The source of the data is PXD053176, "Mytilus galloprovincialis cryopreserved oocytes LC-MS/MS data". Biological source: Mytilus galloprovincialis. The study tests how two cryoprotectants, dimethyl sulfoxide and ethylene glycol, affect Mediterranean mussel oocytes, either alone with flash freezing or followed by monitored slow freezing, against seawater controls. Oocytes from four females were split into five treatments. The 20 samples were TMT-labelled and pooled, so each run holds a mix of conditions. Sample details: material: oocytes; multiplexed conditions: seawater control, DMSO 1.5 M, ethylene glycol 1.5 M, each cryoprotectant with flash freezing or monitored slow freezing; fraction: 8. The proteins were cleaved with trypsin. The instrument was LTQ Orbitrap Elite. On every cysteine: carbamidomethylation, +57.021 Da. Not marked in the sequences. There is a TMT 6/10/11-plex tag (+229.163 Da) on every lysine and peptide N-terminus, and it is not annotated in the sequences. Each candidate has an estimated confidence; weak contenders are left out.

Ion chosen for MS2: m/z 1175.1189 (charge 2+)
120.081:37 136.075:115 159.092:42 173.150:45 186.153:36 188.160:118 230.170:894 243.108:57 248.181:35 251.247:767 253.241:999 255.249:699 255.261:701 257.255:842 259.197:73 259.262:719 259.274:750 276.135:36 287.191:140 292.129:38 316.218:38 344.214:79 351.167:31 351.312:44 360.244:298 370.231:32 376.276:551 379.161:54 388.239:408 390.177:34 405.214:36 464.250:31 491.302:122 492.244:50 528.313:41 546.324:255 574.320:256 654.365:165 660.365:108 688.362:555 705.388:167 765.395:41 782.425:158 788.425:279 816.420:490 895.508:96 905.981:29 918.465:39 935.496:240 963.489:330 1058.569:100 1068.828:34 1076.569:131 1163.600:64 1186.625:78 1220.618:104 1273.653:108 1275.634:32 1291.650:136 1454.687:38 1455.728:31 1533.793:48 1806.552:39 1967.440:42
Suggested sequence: GTWNQFLSGAYLQYDK
Estimated probability: 99%
Could also be: none
Chemical formula: C104[13C]8H163N23[15N]2O30
Calculated monoisotopic mass: 2348.2207 Da
Precursor mass error: +1.1 ppm
Backbone bonds with an ion: 15 of 15
Observed mass: 2348.223 Da
Peak identities: 376.276 y1 | 491.302 y2 | 654.365 y3 | 782.425 y4 | 895.508 y5 | 1058.569 y6 | 1186.625 y8 | 1273.653 y9 | 287.191 b1 | 388.239 b2 | 574.320 b3 | 688.362 b4 | 816.420 b5 | 963.489 b6 | 1076.569 b7 | 1163.600 b8 | 1220.618 b9 | 1291.650 b10 | 765.395 y4-NH3 | 370.231 b2-H2O | 259.197 a1 | 360.244 a2 | 546.324 a3 | 660.365 a4 | 788.425 a5 | 935.496 a6 | 292.129 int GAY | 379.161 int SGAY | 390.177 int NQF | 405.214 int YLQ | 120.081 immonium F | 136.075 immonium Y | 159.092 immonium W | 230.170 cleaved tag